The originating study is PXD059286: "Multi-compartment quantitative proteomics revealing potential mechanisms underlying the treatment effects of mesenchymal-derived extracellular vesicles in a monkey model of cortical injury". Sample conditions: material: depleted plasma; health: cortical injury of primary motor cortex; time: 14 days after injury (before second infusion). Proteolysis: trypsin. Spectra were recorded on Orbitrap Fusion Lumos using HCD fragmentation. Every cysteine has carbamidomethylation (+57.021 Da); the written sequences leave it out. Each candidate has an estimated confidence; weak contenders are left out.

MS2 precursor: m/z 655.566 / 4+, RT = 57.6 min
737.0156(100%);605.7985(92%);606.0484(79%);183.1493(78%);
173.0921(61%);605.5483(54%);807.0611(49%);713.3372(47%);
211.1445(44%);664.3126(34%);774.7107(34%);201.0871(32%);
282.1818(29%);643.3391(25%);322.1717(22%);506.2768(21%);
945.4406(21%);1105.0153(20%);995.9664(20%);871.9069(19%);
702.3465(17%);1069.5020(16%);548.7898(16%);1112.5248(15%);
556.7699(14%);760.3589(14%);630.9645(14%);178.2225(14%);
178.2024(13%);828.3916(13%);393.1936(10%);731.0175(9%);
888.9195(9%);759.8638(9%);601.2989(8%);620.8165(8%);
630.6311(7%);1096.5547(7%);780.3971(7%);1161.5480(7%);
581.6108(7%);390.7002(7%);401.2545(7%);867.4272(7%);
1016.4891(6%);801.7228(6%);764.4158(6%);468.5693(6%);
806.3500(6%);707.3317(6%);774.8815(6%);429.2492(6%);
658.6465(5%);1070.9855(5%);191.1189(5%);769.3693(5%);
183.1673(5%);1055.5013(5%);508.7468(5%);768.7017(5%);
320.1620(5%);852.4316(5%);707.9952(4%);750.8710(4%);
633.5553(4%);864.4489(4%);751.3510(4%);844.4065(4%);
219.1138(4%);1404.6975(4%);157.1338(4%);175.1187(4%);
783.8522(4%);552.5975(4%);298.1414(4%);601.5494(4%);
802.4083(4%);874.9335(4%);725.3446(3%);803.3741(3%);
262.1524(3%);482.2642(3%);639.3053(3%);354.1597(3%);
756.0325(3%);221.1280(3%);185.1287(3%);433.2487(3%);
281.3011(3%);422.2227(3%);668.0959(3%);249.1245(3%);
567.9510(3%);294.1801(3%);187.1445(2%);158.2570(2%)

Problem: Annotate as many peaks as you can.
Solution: {"y1 +R": 175.1187, "y2 +S": 262.1524, "y3 +M": 393.1936, "y4 +L": 506.2768, "y5 +H": 643.3391, "y5^2+": 322.1717, "y6 +H": 780.3971, "y6^2+": 390.7002, "y7 +S": 867.4272, "y9 +ST": 1055.5013, "y10 +G": 1112.5248, "y10^2+": 556.7699, "y11^2+ +K": 620.8165, "y12^2+ +Y": 702.3465, "y12^3+": 468.5693, "y13^2+ +D": 759.8638, "y14^2+ +H": 828.3916, "y14^3+": 552.5975, "y15^2+ +S": 871.9069, "y15^3+": 581.6108, "y16^2+ +F": 945.4406, "y16^3+": 630.6311, "y17^2+ +T": 995.9664, "y17^3+": 664.3126, "y18^2+ +F": 1069.5020, "y18^3+": 713.3372, "y19^2+ +A": 1105.0153, "y19^3+": 737.0156, "y20^2+ +L": 1161.5480, "y20^3+": 774.7107, "y21^3+ +P": 807.0611, "y21^4+": 605.5483, "b2 +AE": 201.0871, "b3 +P": 298.1414, "b5 +LA": 482.2642, "y13-NH3^2+": 751.3510, "a2": 173.0921, "int. LA-CO": 157.1338, "int. PL-CO": 183.1493, "int. LA": 185.1287, "int. AF-CO": 191.1189, "int. PL": 211.1445, "int. AF": 219.1138, "int. FT-CO": 221.1280, "int. FT": 249.1245, "int. PLA": 282.1818, "int. AFT": 320.1620, "int. PLAF": 429.2492, "int. LAFT": 433.2487, "y21^4+ 13C": 605.7985, "y21^4+ 13C2": 606.0484, "y16^3+ 13C": 630.9645, "y13^2+ 13C": 760.3589}

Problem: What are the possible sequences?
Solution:
#1 AEPLAFTFSHDYKGSTSHHLMSR	confident, 99%